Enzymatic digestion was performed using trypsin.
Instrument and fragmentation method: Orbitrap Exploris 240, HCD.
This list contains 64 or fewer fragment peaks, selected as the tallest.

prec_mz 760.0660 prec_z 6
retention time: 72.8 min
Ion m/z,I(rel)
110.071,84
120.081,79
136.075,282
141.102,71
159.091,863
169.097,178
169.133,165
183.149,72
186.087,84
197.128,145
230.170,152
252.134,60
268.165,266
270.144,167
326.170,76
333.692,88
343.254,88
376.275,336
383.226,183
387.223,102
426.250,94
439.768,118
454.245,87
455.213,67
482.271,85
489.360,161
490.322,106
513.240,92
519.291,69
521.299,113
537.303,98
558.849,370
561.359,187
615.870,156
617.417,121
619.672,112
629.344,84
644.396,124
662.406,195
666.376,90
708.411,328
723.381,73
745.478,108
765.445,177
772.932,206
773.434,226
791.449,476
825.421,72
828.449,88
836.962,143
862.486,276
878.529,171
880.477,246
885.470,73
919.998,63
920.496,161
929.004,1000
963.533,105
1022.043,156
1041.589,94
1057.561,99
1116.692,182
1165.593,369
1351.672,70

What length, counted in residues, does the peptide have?
Its length is 38 residues.

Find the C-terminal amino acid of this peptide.
K (lysine).

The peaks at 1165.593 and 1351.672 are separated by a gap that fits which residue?
The gap comes to 186.079. The residue that fits is tryptophan (W), residue mass 186.079.

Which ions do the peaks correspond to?
| m/z | ion |
|---|---|
| 376.275 | y1 |
| 1116.692 | y8 |
| 558.849 | y8(2+) |
| 615.870 | y9(2+) |
| 708.411 | y11(2+) |
| 772.932 | y12(2+) |
| 836.962 | y13(2+) |
| 880.477 | y14(2+) |
| 929.004 | y15(2+) |
| 619.672 | y15(3+) |
| 1022.043 | y16(2+) |
| 1057.561 | y17(2+) |
| 343.254 | b1 |
| 490.322 | b2 |
| 561.359 | b3 |
| 662.406 | b4 |
| 791.449 | b5 |
| 862.486 | b6 |
| 963.533 | b7 |
| 1165.593 | b9 |
| 1351.672 | b10 |
| 828.449 | y13-NH3(2+) |
| 919.998 | y15-H2O(2+) |
| 920.496 | y15-NH3(2+) |
| 644.396 | b4-H2O |
| 773.434 | b5-H2O |
| 141.102 | internal PA-CO |
| 169.097 | internal PA |
| 169.133 | internal VP-CO |
| 186.087 | internal NA |
| 197.128 | internal VP |
| 252.134 | internal PAT-H2O |
| 268.165 | internal VPA |
| 270.144 | internal PAT |
| 454.245 | internal PVAW |
| 537.303 | internal PATPVA |
| 120.081 | immonium F |
| 159.091 | immonium W |
| 230.170 | whole tag |

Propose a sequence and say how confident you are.
1. [TMT6plex]-LFATEATSDWLNANNVPATPVAWPSQEGQNPSLSSIRK[TMT6plex] 98%
Probable second peptide in the scan: [TMT6plex]-HGLEVIYMIEPIDEYC[Carbamidomethyl]VQQLK[TMT6plex], charge 4, m/z 759.65; its peaks: y2 489.360, y3 617.417, b4 666.376, y4 745.478, b5 765.445, b6 878.529, b7 1041.589